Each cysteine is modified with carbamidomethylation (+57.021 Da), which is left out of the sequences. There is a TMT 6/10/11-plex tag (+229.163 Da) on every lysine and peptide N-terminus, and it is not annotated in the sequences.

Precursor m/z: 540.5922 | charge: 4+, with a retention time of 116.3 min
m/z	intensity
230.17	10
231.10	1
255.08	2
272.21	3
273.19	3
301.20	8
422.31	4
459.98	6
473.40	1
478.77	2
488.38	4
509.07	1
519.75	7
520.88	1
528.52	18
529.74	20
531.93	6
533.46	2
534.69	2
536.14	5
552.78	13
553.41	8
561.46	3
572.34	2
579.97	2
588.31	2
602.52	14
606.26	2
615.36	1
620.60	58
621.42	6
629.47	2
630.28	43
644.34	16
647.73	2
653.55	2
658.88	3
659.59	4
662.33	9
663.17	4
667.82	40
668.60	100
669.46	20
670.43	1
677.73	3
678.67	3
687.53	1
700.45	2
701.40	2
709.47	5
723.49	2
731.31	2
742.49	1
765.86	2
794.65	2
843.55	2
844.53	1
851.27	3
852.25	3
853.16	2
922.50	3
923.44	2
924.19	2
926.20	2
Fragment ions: 272.21 is y_2, 301.20 is b_1, 422.31 is y_5^2, 459.98 is b_4^2, 488.38 is b_5^2, 528.52 is y_7^2, 552.78 is b_6^2, 561.46 is b_3, 602.52 is b_7^2, 620.60 is y_12^3, 630.28 is b_11^3, 658.88 is b_8^2, 709.47 is b_9^2, 843.55 is y_5, 844.53 is y_5 M+1
Candidate: APYKGEVITLKPR
Certainty: 99%
Formula: C92[13C]12H174N21[15N]3O24 | Explained intensity: 37% | Bond coverage: 9 of 12 | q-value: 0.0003 | Residues whose order the peaks leave open: P2-Y3, L10-K11, P12-R13

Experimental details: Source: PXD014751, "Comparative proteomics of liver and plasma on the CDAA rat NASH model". Sample from Rattus norvegicus. Conditions of this sample: strain: Han Wistar (RjHan:WI); time: 12 weeks on diet; diet: CDAA and CSAA animals mixed in one TMT plex. Peptides were produced with trypsin as the protease. Peptides were fragmented with CID and the spectra were recorded on Orbitrap Fusion Lumos. Fragment masses are of low resolution, good to about 0.5 m/z.